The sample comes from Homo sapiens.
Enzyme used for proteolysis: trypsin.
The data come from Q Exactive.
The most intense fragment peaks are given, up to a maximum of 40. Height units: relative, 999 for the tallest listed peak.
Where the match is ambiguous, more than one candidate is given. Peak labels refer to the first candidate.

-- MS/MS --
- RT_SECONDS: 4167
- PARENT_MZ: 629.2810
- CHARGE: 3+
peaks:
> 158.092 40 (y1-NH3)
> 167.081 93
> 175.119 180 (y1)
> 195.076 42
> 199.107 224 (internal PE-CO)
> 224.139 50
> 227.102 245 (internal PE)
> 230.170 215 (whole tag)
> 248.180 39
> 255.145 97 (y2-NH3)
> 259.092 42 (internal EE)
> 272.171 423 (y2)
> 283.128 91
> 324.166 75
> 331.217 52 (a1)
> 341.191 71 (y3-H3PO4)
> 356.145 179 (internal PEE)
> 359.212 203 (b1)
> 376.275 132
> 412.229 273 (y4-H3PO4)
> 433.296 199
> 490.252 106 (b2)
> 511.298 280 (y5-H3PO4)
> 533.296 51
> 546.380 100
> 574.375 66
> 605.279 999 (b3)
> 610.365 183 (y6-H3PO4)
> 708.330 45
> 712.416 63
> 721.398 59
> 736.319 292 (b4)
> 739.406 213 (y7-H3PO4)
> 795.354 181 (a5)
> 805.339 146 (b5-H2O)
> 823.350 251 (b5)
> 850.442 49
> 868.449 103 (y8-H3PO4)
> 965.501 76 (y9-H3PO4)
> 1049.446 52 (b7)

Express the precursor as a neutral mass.
Subtract 1.00728 from the m/z and multiply the result by 3: 1884.821 Da.

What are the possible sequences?
[TMT6plex]-EMDMSPEEVVAS[Phospho]PR (prob. 0.99)

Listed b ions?
b1, b2, b3, b4, b5 and b7.

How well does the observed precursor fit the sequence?
Compared with the calculated m/z (629.2807), the error amounts to +0.5 ppm.

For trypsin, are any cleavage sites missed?
None present.